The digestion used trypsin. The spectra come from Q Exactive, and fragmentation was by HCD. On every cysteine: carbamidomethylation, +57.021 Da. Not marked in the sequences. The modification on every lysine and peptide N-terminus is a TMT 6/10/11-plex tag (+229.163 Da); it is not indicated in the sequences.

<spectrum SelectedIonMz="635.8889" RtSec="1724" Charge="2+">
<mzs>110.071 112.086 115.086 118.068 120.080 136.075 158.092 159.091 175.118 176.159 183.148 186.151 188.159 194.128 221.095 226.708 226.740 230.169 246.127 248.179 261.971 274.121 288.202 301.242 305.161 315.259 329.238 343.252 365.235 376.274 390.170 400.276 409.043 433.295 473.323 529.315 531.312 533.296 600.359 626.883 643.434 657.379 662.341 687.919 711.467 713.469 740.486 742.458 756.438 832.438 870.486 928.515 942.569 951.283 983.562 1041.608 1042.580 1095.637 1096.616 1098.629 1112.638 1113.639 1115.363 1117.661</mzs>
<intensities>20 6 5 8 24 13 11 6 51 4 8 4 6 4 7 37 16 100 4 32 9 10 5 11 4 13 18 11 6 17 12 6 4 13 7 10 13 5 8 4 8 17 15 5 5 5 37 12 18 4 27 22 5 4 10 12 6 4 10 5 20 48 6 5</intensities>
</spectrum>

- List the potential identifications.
  LGEAGVNLLR
P(correct): 90%

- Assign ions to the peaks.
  [(112.09, "imm. R-NH3"), (158.09, "y1-NH3"), (175.12, "y1"), (230.17, "tag ion"), (288.20, "y2"), (315.26, "a1"), (343.25, "b1"), (400.28, "b2"), (529.32, "b3"), (600.36, "b4"), (626.88, "precursor-H2O²⁺"), (657.38, "b5"), (742.46, "y7"), (756.44, "b6"), (870.49, "b7"), (928.52, "y9"), (983.56, "b8")]